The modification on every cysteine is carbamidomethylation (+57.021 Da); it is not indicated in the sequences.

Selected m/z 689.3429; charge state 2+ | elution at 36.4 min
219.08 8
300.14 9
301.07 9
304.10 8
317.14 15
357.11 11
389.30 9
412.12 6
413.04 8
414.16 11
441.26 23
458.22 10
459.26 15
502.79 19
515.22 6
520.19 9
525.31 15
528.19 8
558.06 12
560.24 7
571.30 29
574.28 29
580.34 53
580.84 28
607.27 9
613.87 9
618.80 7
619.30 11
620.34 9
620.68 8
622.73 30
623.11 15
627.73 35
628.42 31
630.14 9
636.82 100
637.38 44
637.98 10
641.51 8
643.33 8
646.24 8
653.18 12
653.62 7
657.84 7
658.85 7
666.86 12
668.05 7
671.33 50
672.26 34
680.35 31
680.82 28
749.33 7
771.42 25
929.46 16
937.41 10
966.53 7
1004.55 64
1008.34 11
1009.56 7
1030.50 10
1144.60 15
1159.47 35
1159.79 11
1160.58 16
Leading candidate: KQIASDGASATEIS, 99%
PTMs: none | Molecular formula: C56H96N16O24 | Precursor mass error: -5.1 ppm | Share of listed intensity explained: 31% | Cleavages seen: 10 of 13 | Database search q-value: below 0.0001 | Source protein: BSD domain-containing protein (AB1Y20_019622, A0AB34JWF8) | Position in protein: 549-562 | Protein's organism: Prymnesium parvum | Observed mass: 1376.671 Da
Annotation: y2+ = 219.08; b4+ = 441.26; y5+ = 520.19; b5+ = 528.19; b12++ = 580.34; y6+ = 607.27; b13++ = 636.82; b6+ = 643.33; precursor-H2O++ = 680.35; b8+ = 771.42; b10+ = 929.46; y10+ = 937.41; y11+ = 1008.34; b11+ = 1030.50; b12+ = 1159.47

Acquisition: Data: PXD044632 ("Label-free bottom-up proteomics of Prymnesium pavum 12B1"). The sample was obtained from Prymnesium parvum. Bottom-up label-free proteomics of the haptophyte alga Prymnesium parvum strain 12B1, aimed at finding tryptic peptides that confirm expression of the putative giant PKZILLA polyketide synthase proteins. One cell pellet was digested and injected three times as technical replicates. Recorded for this sample: strain: 12B1; material: lyophilized cell pellet; extract: tryptic peptides (urea/SDS lysate). The protease here was trypsin. Setup: Orbitrap Fusion, CID. The fragment scans are low resolution (about ±0.5 m/z).